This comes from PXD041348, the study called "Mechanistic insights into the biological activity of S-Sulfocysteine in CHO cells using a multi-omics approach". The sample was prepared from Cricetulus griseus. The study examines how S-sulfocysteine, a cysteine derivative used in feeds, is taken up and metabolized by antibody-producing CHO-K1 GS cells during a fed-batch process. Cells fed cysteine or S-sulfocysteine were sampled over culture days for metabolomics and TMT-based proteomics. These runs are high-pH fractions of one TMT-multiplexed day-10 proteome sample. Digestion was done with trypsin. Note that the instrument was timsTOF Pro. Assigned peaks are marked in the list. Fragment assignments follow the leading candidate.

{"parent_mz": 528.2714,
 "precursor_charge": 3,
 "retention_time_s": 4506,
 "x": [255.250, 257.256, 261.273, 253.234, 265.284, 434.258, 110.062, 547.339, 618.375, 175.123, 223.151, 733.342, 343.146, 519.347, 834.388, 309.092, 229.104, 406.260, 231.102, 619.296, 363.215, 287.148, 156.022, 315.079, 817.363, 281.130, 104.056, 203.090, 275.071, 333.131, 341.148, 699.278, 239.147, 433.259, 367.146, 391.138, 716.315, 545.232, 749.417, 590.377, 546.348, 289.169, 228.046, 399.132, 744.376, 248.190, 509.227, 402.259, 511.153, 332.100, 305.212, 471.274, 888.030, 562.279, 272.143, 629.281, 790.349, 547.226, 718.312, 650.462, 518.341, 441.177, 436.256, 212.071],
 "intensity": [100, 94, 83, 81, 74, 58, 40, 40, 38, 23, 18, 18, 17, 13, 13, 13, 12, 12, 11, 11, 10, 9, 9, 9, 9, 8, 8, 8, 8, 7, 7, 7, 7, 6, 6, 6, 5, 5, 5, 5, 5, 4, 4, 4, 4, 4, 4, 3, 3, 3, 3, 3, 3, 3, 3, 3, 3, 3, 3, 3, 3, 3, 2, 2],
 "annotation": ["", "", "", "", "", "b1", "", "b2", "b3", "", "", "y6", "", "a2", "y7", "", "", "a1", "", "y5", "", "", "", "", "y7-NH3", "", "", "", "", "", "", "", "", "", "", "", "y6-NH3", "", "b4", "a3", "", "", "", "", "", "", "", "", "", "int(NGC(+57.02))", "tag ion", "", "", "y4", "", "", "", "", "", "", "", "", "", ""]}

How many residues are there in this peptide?
Residues: 11.

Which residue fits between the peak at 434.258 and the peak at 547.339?
Here the gap is 113.081, a match for leucine or isoleucine (L/I) with its residue mass of 113.084.

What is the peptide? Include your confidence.
(+304.21)-EIAMTNGC(+57.02)INR
Est. probability: 99%
Alternative assignments: n/a

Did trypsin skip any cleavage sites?
None.